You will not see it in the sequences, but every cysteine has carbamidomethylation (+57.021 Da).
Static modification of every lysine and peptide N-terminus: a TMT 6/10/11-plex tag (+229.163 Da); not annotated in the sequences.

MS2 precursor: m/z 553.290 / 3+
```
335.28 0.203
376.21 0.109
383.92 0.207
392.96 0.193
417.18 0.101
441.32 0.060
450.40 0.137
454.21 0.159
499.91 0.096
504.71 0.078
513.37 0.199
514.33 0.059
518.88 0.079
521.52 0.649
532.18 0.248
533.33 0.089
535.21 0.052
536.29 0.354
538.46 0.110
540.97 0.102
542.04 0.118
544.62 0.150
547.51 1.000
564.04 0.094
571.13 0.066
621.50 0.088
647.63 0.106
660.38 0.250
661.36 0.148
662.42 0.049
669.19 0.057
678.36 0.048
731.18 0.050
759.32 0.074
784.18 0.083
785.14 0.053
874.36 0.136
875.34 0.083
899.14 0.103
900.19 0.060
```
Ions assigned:
y3	417.18
y4	532.18
y5++	335.28
y6	784.18
y6++	392.96
y7++	450.40
y8++	499.91
b3	513.37
b4	660.38
b5	759.32
b6	874.36
b8++	564.04
b9++	621.50
b10++	678.36
y7-H2O++	441.32
precursor-H2O+++	547.51
b3 isotope	514.33
y4 isotope	533.33
y6 isotope	785.14
b6 isotope	875.34
Sequence: ALVFVDN[Deamidated]HDNQR
Reliability: almost certain, 99%
Elemental formula: C69[13C]4H113N20[15N]O23; Matched intensity: 54%; Backbone bonds with an ion: 8 of 11; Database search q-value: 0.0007; Stretches of unproven order: A1-V3, Q11-R12

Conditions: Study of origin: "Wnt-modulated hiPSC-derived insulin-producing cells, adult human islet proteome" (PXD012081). The specimen is from Homo sapiens. The protease here was trypsin. For these measurements the instrument was Orbitrap Fusion and fragmentation was done by CID. Fragment masses are of low resolution, good to about 0.5 m/z.